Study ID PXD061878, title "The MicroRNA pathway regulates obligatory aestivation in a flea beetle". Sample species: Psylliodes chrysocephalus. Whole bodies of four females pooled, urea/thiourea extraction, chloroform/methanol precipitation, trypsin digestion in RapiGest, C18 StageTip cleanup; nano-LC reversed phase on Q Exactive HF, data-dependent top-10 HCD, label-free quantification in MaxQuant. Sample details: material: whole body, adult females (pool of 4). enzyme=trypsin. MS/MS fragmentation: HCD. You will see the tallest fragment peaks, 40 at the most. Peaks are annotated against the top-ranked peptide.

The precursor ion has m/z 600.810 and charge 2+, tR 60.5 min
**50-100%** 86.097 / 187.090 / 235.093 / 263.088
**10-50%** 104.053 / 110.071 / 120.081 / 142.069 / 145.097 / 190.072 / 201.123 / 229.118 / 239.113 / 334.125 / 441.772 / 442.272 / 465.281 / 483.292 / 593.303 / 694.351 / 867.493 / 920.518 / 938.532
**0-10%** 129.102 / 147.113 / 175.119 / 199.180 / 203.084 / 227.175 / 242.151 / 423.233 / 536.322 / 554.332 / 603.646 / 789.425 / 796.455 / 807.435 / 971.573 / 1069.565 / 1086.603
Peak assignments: immonium L/I 86.097, immonium M 104.053, immonium H 110.071, internal-MA 203.084, y2-H2O+ 227.175, a2+ 235.093, internal-HT 239.113, b2+ 263.088, b3+ 334.125, internal-LAHT 423.233, y4-H2O+ 465.281, y4+ 483.292, y5-H2O+ 536.322, y5+ 554.332, y7+ 796.455, y8+ 867.493, y9-H2O+ 920.518, y9+ 938.532, y10+ 1069.565
Assignment: MMAAELAHTLL
Probability correct: 99%
Modifications: none; Share of listed intensity explained: 59%; Cleavages seen: 6 of 10; Protein match: Myosin light chain alkali (PSYICH_LOCUS12988, A0A9P0GK47); Location: 101-111; Neutral mass: 1199.605 Da; Cleavage: one end was not made by the enzyme